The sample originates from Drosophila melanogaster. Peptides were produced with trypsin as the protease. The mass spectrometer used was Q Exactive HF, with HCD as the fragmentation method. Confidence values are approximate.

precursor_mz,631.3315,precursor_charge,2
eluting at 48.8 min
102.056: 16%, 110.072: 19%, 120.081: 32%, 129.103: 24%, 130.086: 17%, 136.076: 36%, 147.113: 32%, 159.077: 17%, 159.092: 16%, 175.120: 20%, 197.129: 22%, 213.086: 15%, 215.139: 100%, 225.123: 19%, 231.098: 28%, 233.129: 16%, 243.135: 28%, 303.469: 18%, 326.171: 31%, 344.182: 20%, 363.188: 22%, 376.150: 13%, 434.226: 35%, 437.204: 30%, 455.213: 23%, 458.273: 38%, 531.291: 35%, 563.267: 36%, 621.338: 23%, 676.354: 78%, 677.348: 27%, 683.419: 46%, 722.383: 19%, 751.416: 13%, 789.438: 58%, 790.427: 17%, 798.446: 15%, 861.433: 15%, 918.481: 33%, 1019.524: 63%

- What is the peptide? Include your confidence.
  ELTELLEASEK, very strong, 99%

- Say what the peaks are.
  a1 (102.056); y1-H2O (129.103); y1-NH3 (130.086); y1 (147.113); internal-AS (159.077); internal-TE-H2O (213.086); a2 (215.139); b2-H2O (225.123); internal-TE (231.098); b2 (243.135); b3-H2O (326.171); b3 (344.182); y3 (363.188); y4 (434.226); b4-H2O (455.213); y5 (563.267); y6 (676.354); y7 (789.438); y8 (918.481); y9 (1019.524)

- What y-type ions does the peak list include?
  y1, y3, y4, y5, y6, y7, y8 and y9.